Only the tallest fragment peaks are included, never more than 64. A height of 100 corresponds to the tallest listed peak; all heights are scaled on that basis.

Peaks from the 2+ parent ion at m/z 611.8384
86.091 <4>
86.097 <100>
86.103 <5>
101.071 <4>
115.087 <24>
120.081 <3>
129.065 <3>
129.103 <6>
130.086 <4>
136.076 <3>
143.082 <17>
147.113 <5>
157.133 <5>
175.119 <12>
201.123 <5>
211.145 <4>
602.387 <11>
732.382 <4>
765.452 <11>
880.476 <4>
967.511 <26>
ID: AALSDYGLTLAK
Confidence: 99%
Alternatives: none close
Modified residues: none; Error: +1.4 ppm; Explained intensity: 83%; Cleavages seen: 6 of 11; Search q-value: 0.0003; Measured neutral mass: 1221.662 Da; Order not fixed by the main ion series: G7-A11
Fragment assignments: {"147.113": "y1", "602.387": "y6", "765.452": "y7", "880.476": "y8", "967.511": "y9", "143.082": "b2", "129.103": "y1-H2O", "130.086": "y1-NH3", "201.123": "y2-NH3", "115.087": "a2", "86.097": "imm. L/I", "136.076": "imm. Y"}

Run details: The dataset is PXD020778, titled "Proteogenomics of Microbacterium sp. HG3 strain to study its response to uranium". Sample: Microbacterium sp. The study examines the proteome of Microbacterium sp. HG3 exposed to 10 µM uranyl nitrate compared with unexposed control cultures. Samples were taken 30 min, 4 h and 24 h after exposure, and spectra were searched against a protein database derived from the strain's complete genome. Sample conditions: strain: HG3. Digestion enzyme: trypsin. The data come from Q Exactive HF.